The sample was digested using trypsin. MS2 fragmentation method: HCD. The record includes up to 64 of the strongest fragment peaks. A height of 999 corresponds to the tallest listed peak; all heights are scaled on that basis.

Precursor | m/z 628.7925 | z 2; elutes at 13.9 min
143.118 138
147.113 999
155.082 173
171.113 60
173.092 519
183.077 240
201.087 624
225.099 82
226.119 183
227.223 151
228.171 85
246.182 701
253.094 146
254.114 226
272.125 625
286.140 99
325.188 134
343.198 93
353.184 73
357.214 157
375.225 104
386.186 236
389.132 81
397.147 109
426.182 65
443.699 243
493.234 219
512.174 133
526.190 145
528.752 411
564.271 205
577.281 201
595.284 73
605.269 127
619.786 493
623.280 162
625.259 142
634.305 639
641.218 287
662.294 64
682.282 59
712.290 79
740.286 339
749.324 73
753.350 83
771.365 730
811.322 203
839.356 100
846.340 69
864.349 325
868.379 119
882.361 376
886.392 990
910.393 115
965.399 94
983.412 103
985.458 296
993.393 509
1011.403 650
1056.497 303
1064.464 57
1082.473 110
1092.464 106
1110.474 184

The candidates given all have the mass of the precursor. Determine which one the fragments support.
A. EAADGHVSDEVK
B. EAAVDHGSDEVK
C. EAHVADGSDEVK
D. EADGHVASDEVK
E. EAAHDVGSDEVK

EAAVDHGSDEVK, listed as B. Count of matched b and y ions: 14 for A, 20 for B, 14 for C, 11 for D and 16 for E.

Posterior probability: 0.99
Annotation: 147.113: y_1 | 886.392: y_8 | 771.365: y_7 | 246.182: y_2 | 1011.403: b_10 | 634.305: y_6 | 272.125: b_3 | 201.087: b_2 | 173.092: a_2 | 993.393: b_10-H2O | 619.786: precursor-H2O++ | 528.752: y_10++ | 882.361: b_9 | 864.349: b_9-H2O | 1056.497: y_10 | 985.458: y_9 | 443.699: y_8++ | 183.077: b_2-H2O | 386.186: y_7++ | 254.114: b_3-H2O | 493.234: y_9++ | 564.271: y_11++ | 577.281: y_5 | 1110.474: b_11 | 623.280: b_6 | 357.214: y_3-H2O | 253.094: internal-DH | 143.118: internal-AV-CO | 605.269: b_6-H2O | 868.379: y_8-H2O | 1082.473: a_11 | 397.147: internal-DHGS | 1092.464: b_11-H2O | 375.225: y_3 | 983.412: a_10 | 286.140: internal-AVD | 228.171: y_2-H2O | 753.350: y_7-H2O | 225.099: internal-DH-CO | 389.132: internal-GSDE | 595.284: a_6 | 353.184: b_4-H2O | 749.324: b_8-H2O | 662.294: b_7-H2O | 171.113: internal-AV